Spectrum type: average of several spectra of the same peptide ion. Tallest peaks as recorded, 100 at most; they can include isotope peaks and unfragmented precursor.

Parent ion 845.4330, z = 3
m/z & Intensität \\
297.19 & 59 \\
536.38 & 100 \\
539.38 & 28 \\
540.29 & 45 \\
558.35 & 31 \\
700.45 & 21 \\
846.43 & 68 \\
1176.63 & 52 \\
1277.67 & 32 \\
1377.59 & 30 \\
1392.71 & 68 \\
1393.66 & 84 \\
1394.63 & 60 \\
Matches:
#1 QN[Deamidated]ASGVVTGLTIDTGNNQQVLFTR, probability 0.50
#2 another sequence or form, probability 0.50
Assignments: 536.38: y4, 1176.63: y10, 1277.67: y11, 1392.71: y12, 558.35: b6, 297.19: b3-H2O, 540.29: b6-H2O

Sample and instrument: The sample under study is from Escherichia coli. Spectra were acquired by HCD fragmentation. MS2 resolution: low (0.5 m/z tolerance).